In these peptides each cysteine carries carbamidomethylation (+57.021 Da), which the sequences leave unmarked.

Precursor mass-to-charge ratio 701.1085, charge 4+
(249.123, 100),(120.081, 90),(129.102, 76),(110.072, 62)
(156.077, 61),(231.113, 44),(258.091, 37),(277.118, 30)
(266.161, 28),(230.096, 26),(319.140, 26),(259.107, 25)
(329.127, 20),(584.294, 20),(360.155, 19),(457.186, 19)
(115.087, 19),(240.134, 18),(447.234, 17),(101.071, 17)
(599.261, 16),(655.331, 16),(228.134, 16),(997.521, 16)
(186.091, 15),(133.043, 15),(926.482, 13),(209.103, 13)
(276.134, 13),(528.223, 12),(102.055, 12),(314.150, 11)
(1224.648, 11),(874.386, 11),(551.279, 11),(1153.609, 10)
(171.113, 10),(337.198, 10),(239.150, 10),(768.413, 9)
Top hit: EFTPCAQAAFQKVVAGVASALAHKYH
Confidence: high, 90%
Not ruled out: -
PTMs: only the fixed ones; Theoretical neutral mass: 2800.4119 Da; Precursor error: -2.5 ppm; Bond coverage: 11 of 25
Peaks accounted for: Q immonium (101.071), a1 (102.055), H immonium (110.072), F immonium (120.081), C(cam) immonium (133.043), y1 (156.077), internal-VA (171.113), internal-AH (209.103), internal-VAG (228.134), internal-PC-CO (230.096), a2 (249.123), internal-PC (258.091), b2-H2O (259.107), internal-HK (266.161), internal-FQ (276.134), b2 (277.118), y2 (319.140), internal-PCA (329.127), internal-AHK (337.198), b3-H2O (360.155), y3 (447.234), internal-PCAQ (457.186), internal-PCAQA (528.223), y4 (584.294), internal-PCAQAA (599.261), y5 (655.331), y6 (768.413), y8 (926.482), y9 (997.521), y11 (1153.609), y12 (1224.648)

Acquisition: The biological source of the sample is Rattus norvegicus. Sample details: method: nanoLC-MS/MS, data-dependent acquisition, label-free. Proteins were subjected to digestion with trypsin.